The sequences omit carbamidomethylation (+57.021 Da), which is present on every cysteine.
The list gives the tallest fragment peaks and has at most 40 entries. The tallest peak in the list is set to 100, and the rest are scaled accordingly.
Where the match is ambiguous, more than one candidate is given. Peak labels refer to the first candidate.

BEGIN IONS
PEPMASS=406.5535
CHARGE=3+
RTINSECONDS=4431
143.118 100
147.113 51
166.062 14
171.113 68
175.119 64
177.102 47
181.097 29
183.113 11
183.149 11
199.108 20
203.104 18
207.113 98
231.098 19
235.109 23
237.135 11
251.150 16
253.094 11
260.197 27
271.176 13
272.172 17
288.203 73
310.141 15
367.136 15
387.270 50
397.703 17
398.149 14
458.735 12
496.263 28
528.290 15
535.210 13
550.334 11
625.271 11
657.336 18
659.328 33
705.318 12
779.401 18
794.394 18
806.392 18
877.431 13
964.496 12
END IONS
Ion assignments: 143.12 a2, 171.11 b2, 175.12 y1, 272.17 y2, 496.26 y4, 659.33 y5, 806.39 y6, 877.43 y7
Likeliest peptide: GIVAAFYSHPR (99%)
Modified residues: none
Chemical formula: C57H84N16O14
Explained intensity: 31%
Backbone bonds with an ion: 7 of 10
Protein: Phosphatidylinositol-glycan-specific phospholipase D (Gpld1, Q8R2H5)
Position in protein: 546-556
Order not fixed by the main ion series: G1-I2, V3-A4, S8-H9

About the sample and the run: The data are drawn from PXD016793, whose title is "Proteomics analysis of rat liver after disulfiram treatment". The origin of the sample is Rattus norvegicus. Proteolysis was carried out with trypsin. Spectra were recorded on Q Exactive using HCD fragmentation.